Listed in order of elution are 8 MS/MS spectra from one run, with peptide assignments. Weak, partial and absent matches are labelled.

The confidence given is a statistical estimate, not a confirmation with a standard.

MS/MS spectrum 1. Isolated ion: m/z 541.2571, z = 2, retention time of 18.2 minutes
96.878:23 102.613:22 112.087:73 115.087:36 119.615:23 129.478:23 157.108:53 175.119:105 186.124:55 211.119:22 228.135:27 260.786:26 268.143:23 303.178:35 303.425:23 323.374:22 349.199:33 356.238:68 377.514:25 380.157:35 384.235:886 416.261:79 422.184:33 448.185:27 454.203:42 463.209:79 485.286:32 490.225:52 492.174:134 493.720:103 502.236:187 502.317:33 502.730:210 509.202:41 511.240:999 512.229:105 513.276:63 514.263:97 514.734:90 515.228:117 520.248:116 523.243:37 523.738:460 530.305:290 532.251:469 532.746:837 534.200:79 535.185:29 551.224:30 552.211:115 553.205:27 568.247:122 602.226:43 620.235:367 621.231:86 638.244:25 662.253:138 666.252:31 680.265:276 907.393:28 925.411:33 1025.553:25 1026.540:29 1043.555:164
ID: GVAREDIQR with a calcium ion in place of two protons (+37.947 Da); the site is not settled
Estimated probability: 90%
Ions assigned:
96.878 23 ?
102.613 22 ?
112.087 73 immonium R-NH3
115.087 36 ?
119.615 23 ?
129.478 23 ?
157.108 53 y1-H2O
175.119 105 y1
186.124 55 ?
211.119 22 ?
228.135 27 b3
260.786 26 ?
268.143 23 ?
303.178 35 y2
303.425 23 ?
323.374 22 ?
349.199 33 ?
356.238 68 a4
377.514 25 ?
380.157 35 ?
384.235 886 b4
416.261 79 y3
422.184 33 ?
448.185 27 ?
454.203 42 b8^2
463.209 79 y7^2
485.286 32 a5
490.225 52 ?
492.174 134 ?
493.720 103 ?
502.236 187 ?
502.317 33 ?
502.730 210 ?
509.202 41 ?
511.240 999 ?
512.229 105 ?
513.276 63 b5
514.263 97 ?
514.734 90 ?
515.228 117 ?
520.248 116 ?
523.243 37 ?
523.738 460 ?
530.305 290 ?
532.251 469 precursor-H2O^2
532.746 837 precursor-NH3^2
534.200 79 ?
535.185 29 ?
551.224 30 y4-H2O
552.211 115 y4-NH3
553.205 27 ?
568.247 122 ?
602.226 43 ?
620.235 367 ?
621.231 86 ?
638.244 25 ?
662.253 138 ?
666.252 31 b6
680.265 276 y5-H2O
907.393 28 b8
925.411 33 y7
1025.553 25 ?
1026.540 29 ?
1043.555 164 ?

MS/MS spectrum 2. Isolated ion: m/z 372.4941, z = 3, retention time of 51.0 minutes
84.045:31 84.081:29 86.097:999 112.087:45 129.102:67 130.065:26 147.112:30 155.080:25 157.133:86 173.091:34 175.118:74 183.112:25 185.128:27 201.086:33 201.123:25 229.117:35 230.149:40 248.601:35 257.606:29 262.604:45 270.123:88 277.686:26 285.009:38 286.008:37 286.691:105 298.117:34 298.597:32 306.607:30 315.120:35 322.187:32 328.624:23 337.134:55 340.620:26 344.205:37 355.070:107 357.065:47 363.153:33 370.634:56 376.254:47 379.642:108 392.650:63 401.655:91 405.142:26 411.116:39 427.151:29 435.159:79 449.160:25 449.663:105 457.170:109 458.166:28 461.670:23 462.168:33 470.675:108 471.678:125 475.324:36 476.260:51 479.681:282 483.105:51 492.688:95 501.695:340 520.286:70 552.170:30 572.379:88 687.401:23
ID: LAEEDPTFR + a calcium ion in place of two protons (+37.947 Da) (site open)
Estimated probability: 90%
Ions assigned:
84.045 31 immonium E-H2O
84.081 29 ?
86.097 999 immonium L/I
112.087 45 immonium R-NH3
129.102 67 ?
130.065 26 ?
147.112 30 ?
155.080 25 ?
157.133 86 a2
173.091 34 AE-CO internal
175.118 74 y1
183.112 25 ?
185.128 27 b2
201.086 33 AE internal
201.123 25 ?
229.117 35 ?
230.149 40 ?
248.601 35 ?
257.606 29 ?
262.604 45 ?
270.123 88 ?
277.686 26 ?
285.009 38 ?
286.008 37 ?
286.691 105 ?
298.117 34 ?
298.597 32 ?
306.607 30 ?
315.120 35 ?
322.187 32 y2
328.624 23 y5-NH3^2
337.134 55 y5^2
340.620 26 ?
344.205 37 ?
355.070 107 ?
357.065 47 ?
363.153 33 ?
370.634 56 ?
376.254 47 ?
379.642 108 ?
392.650 63 y6-H2O^2
401.655 91 y6^2
405.142 26 ?
411.116 39 ?
427.151 29 ?
435.159 79 ?
449.160 25 ?
449.663 105 ?
457.170 109 y7-H2O^2
458.166 28 ?
461.670 23 ?
462.168 33 ?
470.675 108 ?
471.678 125 ?
475.324 36 ?
476.260 51 ?
479.681 282 ?
483.105 51 AEED(+37.95) internal
492.688 95 y8-H2O^2
501.695 340 y8^2
520.286 70 y4
552.170 30 ?
572.379 88 ?
687.401 23 ?

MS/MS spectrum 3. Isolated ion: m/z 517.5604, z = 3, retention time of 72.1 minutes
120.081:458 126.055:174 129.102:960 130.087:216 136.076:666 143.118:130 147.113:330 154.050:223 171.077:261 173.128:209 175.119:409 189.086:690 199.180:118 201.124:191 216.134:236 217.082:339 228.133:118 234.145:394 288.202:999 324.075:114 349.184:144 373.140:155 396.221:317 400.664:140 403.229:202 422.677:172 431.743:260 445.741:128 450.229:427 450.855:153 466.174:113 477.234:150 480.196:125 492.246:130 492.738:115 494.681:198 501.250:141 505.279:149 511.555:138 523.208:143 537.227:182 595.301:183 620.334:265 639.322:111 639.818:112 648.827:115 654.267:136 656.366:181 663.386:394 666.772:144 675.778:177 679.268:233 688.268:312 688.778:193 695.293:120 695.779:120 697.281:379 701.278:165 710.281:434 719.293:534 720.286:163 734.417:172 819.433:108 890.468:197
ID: ISDIYDGEGITSSR and a calcium ion in place of two protons (+37.947 Da), position not fixed by the fragments
Estimated probability: 90%
Ions assigned:
120.081 458 ?
126.055 174 ?
129.102 960 ?
130.087 216 ?
136.076 666 immonium Y
143.118 130 ?
147.113 330 ?
154.050 223 ?
171.077 261 ?
173.128 209 a2
175.119 409 y1
189.086 690 ?
199.180 118 ?
201.124 191 b2
216.134 236 ?
217.082 339 ?
228.133 118 ?
234.145 394 ?
288.202 999 ?
324.075 114 ?
349.184 144 y3
373.140 155 ?
396.221 317 ?
400.664 140 ?
403.229 202 ?
422.677 172 y8^2
431.743 260 ?
445.741 128 ?
450.229 427 y4
450.855 153 y12^3
466.174 113 ?
477.234 150 ?
480.196 125 y9^2
492.246 130 ?
492.738 115 ?
494.681 198 ?
501.250 141 ?
505.279 149 ?
511.555 138 precursor-H2O^3
523.208 143 ?
537.227 182 ?
595.301 183 ?
620.334 265 y6
639.322 111 ?
639.818 112 ?
648.827 115 ?
654.267 136 ?
656.366 181 ?
663.386 394 ?
666.772 144 y12-H2O^2
675.778 177 y12^2
679.268 233 ?
688.268 312 ?
688.778 193 ?
695.293 120 ?
695.779 120 ?
697.281 379 ?
701.278 165 ?
710.281 434 ?
719.293 534 y13^2
720.286 163 ?
734.417 172 ?
819.433 108 ?
890.468 197 ?

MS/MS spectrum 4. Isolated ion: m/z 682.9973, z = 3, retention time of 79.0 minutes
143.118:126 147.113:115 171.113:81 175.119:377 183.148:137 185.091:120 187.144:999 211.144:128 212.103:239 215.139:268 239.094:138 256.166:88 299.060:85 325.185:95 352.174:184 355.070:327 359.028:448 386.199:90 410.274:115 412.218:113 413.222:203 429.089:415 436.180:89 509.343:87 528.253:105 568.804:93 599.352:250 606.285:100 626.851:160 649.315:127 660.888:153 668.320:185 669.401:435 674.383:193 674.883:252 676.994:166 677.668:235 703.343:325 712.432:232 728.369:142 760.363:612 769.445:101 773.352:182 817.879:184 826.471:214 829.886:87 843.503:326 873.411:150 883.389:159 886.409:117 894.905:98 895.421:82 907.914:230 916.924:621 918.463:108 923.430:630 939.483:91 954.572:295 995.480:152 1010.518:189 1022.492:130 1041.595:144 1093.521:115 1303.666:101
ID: TLSSIIGVQQVPEEDTHR plus a calcium ion in place of two protons (+37.947 Da), site not determined
Estimated probability: 40%
Ions assigned:
143.118 126 ?
147.113 115 ?
171.113 81 ?
175.119 377 y1
183.148 137 ?
185.091 120 ?
187.144 999 a2
211.144 128 ?
212.103 239 ?
215.139 268 b2
239.094 138 ?
256.166 88 ?
299.060 85 ?
325.185 95 QVP internal
352.174 184 ?
355.070 327 ?
359.028 448 ?
386.199 90 ?
410.274 115 ?
412.218 113 ?
413.222 203 y3
429.089 415 ?
436.180 89 ?
509.343 87 ?
528.253 105 y4
568.804 93 ?
599.352 250 ?
606.285 100 ?
626.851 160 ?
649.315 127 y17^3
660.888 153 ?
668.320 185 ?
669.401 435 ?
674.383 193 ?
674.883 252 ?
676.994 166 precursor-H2O^3
677.668 235 ?
703.343 325 ?
712.432 232 ?
728.369 142 ?
760.363 612 ?
769.445 101 ?
773.352 182 y13^2
817.879 184 ?
826.471 214 ?
829.886 87 y14^2
843.503 326 ?
873.411 150 y15^2
883.389 159 ?
886.409 117 ?
894.905 98 ?
895.421 82 ?
907.914 230 y16-H2O^2
916.924 621 y16^2
918.463 108 ?
923.430 630 ?
939.483 91 ?
954.572 295 ?
995.480 152 ?
1010.518 189 ?
1022.492 130 ?
1041.595 144 ?
1093.521 115 ?
1303.666 101 ?

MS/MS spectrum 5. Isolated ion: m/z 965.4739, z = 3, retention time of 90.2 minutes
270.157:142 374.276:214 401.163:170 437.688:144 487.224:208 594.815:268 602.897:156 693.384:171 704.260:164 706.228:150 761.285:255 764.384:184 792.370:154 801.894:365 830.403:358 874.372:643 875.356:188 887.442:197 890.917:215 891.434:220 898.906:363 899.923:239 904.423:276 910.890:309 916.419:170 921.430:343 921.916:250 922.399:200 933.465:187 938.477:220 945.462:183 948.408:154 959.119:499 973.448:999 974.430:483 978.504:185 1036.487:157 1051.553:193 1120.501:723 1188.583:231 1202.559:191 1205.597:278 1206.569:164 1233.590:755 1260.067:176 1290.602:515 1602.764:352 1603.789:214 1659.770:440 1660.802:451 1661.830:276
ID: RC(+57.02)EEEGIVFIGPTSEHLNMFGDKVK with an M+2 precursor
Estimated probability: 99%
PTMs: carbamidomethylation on C2
Ions assigned:
270.157 142 ?
374.276 214 y3
401.163 170 ?
437.688 144 b7^2
487.224 208 b8^2
594.815 268 y10^2
602.897 156 ?
693.384 171 y6
704.260 164 b5
706.228 150 ?
761.285 255 b6
764.384 184 ?
792.370 154 ?
801.894 365 y14^2
830.403 358 y15^2
874.372 643 b7
875.356 188 ?
887.442 197 ?
890.917 215 ?
891.434 220 ?
898.906 363 ?
899.923 239 ?
904.423 276 ?
910.890 309 ?
916.419 170 ?
921.430 343 b16^2
921.916 250 ?
922.399 200 ?
933.465 187 ?
938.477 220 y8
945.462 183 ?
948.408 154 ?
959.119 499 precursor-NH3^3
973.448 999 b8
974.430 483 ?
978.504 185 ?
1036.487 157 ?
1051.553 193 y9
1120.501 723 b9
1188.583 231 ?
1202.559 191 b21^2
1205.597 278 a10
1206.569 164 ?
1233.590 755 b10
1260.067 176 b22^2
1290.602 515 b11
1602.764 352 y14
1603.789 214 ?
1659.770 440 ?
1660.802 451 ?
1661.830 276 ?

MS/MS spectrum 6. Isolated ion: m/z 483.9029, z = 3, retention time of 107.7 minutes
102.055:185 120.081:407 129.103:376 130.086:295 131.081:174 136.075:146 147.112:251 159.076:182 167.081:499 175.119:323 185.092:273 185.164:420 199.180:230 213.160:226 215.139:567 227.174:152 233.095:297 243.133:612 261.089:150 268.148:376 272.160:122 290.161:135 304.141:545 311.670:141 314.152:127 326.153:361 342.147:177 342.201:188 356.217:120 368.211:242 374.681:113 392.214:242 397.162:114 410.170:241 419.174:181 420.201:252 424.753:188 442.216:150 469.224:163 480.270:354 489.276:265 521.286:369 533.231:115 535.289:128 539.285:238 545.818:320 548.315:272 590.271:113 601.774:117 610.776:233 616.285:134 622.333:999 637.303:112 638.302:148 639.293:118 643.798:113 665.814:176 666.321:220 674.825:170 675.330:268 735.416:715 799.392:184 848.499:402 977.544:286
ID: TGLLIDPYFSGTK with a calcium ion in place of two protons (+37.947 Da) (unlocalised)
Estimated probability: 90%
Ions assigned:
102.055 185 ?
120.081 407 immonium F
129.103 376 y1-H2O
130.086 295 y1-NH3
131.081 174 a2
136.075 146 immonium Y
147.112 251 y1
159.076 182 b2
167.081 499 ?
175.119 323 ?
185.092 273 ?
185.164 420 ?
199.180 230 ?
213.160 226 ?
215.139 567 ?
227.174 152 ?
233.095 297 ?
243.133 612 ?
261.089 150 ?
268.148 376 ?
272.160 122 b3
290.161 135 ?
304.141 545 ?
311.670 141 ?
314.152 127 ?
326.153 361 ?
342.147 177 ?
342.201 188 ?
356.217 120 ?
368.211 242 ?
374.681 113 ?
392.214 242 y4
397.162 114 ?
410.170 241 ?
419.174 181 ?
420.201 252 ?
424.753 188 ?
442.216 150 ?
469.224 163 ?
480.270 354 ?
489.276 265 ?
521.286 369 ?
533.231 115 y9^2
535.289 128 ?
539.285 238 y5
545.818 320 ?
548.315 272 ?
590.271 113 ?
601.774 117 ?
610.776 233 ?
616.285 134 ?
622.333 999 ?
637.303 112 y11-H2O^2
638.302 148 ?
639.293 118 ?
643.798 113 ?
665.814 176 y12-H2O^2
666.321 220 y12-H2O^2 iso1
674.825 170 y12^2
675.330 268 y12^2 iso1
735.416 715 ?
799.392 184 y7
848.499 402 ?
977.544 286 ?

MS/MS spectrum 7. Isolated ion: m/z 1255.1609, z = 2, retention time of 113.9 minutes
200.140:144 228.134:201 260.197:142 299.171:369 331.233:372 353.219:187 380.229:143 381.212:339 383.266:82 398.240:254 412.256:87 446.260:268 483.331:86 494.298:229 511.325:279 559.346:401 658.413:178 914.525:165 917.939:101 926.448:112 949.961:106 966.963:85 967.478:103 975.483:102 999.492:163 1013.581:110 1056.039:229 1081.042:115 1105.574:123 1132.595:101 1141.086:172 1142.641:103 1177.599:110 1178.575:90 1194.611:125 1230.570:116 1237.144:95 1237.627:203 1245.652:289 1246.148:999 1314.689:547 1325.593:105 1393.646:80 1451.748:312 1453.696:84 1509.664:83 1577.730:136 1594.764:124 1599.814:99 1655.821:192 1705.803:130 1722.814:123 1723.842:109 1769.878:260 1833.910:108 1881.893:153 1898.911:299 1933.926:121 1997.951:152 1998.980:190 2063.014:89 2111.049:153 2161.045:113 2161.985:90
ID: QVAVLVENGFHGDEVQQVLDALK with an M+1 precursor
Estimated probability: 99%
PTMs: none
Ions assigned:
200.140 144 a2
228.134 201 b2
260.197 142 y2
299.171 369 b3
331.233 372 y3
353.219 187 ?
380.229 143 b4-H2O
381.212 339 b4-NH3
383.266 82 VAVL internal
398.240 254 b4
412.256 87 ?
446.260 268 y4
483.331 86 a5
494.298 229 b5-NH3
511.325 279 b5
559.346 401 y5
658.413 178 y6
914.525 165 y8
917.939 101 ?
926.448 112 ?
949.961 106 y17^2
966.963 85 b18-NH3^2
967.478 103 ?
975.483 102 b18^2
999.492 163 y18^2
1013.581 110 y9
1056.039 229 y19^2
1081.042 115 b20-NH3^2
1105.574 123 y20^2
1132.595 101 y21-NH3^2
1141.086 172 y21^2
1142.641 103 y10
1177.599 110 b11-NH3
1178.575 90 ?
1194.611 125 b11
1230.570 116 ?
1237.144 95 ?
1237.627 203 ?
1245.652 289 precursor-H2O^2
1246.148 999 precursor-NH3^2
1314.689 547 y12
1325.593 105 ?
1393.646 80 ?
1451.748 312 y13
1453.696 84 ?
1509.664 83 ?
1577.730 136 b15-NH3
1594.764 124 b15
1599.814 99 ?
1655.821 192 y15
1705.803 130 b16-NH3
1722.814 123 b16
1723.842 109 ?
1769.878 260 y16
1833.910 108 ?
1881.893 153 y17-NH3
1898.911 299 y17
1933.926 121 ?
1997.951 152 ?
1998.980 190 ?
2063.014 89 ?
2111.049 153 y19
2161.045 113 b20-NH3
2161.985 90 ?

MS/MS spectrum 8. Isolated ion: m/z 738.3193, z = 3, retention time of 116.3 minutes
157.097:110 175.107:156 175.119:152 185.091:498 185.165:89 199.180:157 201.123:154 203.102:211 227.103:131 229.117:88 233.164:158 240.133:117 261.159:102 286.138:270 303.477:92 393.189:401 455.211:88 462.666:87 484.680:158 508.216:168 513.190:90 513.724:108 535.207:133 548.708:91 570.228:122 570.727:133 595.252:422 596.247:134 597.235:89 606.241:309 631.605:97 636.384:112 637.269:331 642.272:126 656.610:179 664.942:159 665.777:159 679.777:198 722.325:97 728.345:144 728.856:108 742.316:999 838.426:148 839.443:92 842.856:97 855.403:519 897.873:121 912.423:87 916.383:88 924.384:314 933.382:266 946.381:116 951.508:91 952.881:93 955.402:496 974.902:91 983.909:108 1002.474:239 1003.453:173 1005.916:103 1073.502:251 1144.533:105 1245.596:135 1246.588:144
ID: TTTPEEVGDTAAFLFSDMSR with a potassium ion in place of a proton (+37.956 Da); the site is not settled
Estimated probability: 90%
Ions assigned:
157.097 110 VG internal
175.107 156 a2
175.119 152 y1
185.091 498 b2-H2O
185.165 89 ?
199.180 157 ?
201.123 154 EV-CO internal
203.102 211 b2
227.103 131 PE internal
229.117 88 EV internal
233.164 158 FL-CO internal
240.133 117 ?
261.159 102 FL internal
286.138 270 b3-H2O
303.477 92 ?
393.189 401 y3
455.211 88 PEEV internal
462.666 87 ?
484.680 158 ?
508.216 168 y4
513.190 90 ?
513.724 108 ?
535.207 133 ?
548.708 91 ?
570.228 122 ?
570.727 133 ?
595.252 422 y5
596.247 134 ?
597.235 89 ?
606.241 309 ?
631.605 97 ?
636.384 112 ?
637.269 331 y17^3
642.272 126 ?
656.610 179 ?
664.942 159 ?
665.777 159 ?
679.777 198 ?
722.325 97 ?
728.345 144 ?
728.856 108 ?
742.316 999 y6
838.426 148 ?
839.443 92 ?
842.856 97 ?
855.403 519 y7
897.873 121 y16-H2O^2
912.423 87 ?
916.383 88 ?
924.384 314 ?
933.382 266 ?
946.381 116 y17-H2O^2
951.508 91 ?
952.881 93 ?
955.402 496 y17^2
974.902 91 ?
983.909 108 ?
1002.474 239 y8
1003.453 173 ?
1005.916 103 y18^2
1073.502 251 y9
1144.533 105 y10
1245.596 135 y11
1246.588 144 ?

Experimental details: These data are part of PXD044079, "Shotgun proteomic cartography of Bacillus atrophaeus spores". The sample originates from Bacillus atrophaeus ATCC 9372. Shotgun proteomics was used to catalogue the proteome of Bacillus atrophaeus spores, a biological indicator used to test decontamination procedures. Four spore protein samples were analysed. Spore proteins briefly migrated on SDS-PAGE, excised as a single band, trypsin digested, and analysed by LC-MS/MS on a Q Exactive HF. Experimental condition: strain: ATCC 9372; material: spores; extract: SDS-PAGE single band, trypsin digest. Enzyme used for proteolysis: trypsin. Mass spectrometer: Q Exactive HF.